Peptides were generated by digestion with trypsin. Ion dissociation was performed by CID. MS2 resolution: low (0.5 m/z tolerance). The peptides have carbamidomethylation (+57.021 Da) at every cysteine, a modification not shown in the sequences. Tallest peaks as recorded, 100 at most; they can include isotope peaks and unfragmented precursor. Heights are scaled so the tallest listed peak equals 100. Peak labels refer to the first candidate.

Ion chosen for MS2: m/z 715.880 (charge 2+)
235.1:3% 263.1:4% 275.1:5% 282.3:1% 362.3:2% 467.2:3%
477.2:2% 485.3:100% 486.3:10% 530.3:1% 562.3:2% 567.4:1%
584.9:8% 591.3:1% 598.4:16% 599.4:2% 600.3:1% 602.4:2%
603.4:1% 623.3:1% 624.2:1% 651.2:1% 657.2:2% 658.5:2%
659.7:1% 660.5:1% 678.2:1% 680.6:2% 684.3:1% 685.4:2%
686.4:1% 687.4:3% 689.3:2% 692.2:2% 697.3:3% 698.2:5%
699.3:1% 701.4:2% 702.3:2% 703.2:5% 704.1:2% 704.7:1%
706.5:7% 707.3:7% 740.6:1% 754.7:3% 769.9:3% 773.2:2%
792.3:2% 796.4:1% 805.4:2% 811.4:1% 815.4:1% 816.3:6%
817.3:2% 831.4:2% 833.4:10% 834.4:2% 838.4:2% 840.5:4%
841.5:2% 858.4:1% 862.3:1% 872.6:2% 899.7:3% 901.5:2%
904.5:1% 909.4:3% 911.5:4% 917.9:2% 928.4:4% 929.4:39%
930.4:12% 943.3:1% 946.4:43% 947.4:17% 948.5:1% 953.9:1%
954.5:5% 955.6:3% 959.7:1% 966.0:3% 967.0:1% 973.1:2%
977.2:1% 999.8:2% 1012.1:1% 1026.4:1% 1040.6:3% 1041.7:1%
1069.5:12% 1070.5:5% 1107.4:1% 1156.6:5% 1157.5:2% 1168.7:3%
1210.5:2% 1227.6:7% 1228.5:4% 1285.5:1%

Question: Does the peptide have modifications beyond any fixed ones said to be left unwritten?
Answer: None.

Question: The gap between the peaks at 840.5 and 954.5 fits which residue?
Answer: Observed 114.0, residue mass 114.0, matched to asparagine (N).

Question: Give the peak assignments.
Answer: y3 = 275.1 | y5 = 485.3 | y6 = 598.4 | y8 = 840.5 | y9 = 954.5 | y10 = 1069.5 | y11 = 1168.7 | y11^2 = 584.9 | y12^2 = 658.5 | b2 = 263.1 | b4 = 477.2 | b7 = 833.4 | b8 = 946.4 | b10 = 1156.6 | b11 = 1227.6 | y5-H2O = 467.2 | b6-H2O = 702.3 | b6-NH3 = 703.2 | b7-NH3 = 816.3 | b8-H2O = 928.4 | b8-NH3 = 929.4 | a2 = 235.1 | y5 M+1 = 486.3 | y6 M+1 = 599.4 | b6-NH3 M+1 = 704.1 | b7-NH3 M+1 = 817.3 | b7 M+1 = 834.4 | y8 M+1 = 841.5 | b8-NH3 M+1 = 930.4 | b8 M+1 = 947.4 | y9 M+1 = 955.6 | y10 M+1 = 1070.5 | b10 M+1 = 1157.5 | b11 M+1 = 1228.5

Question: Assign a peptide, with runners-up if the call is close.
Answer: {"DFVDNELIPIAGK": 0.99}

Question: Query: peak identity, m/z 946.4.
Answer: That's b8 at m/z 946.4, in other words the first 8 residues (DFVDNELI), charge 1+.

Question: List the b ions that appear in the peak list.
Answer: b2, b4, b7, b8, b10 and b11.

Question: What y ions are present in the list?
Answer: y3, y5, y6, y8, y9, y10, y11 and y12.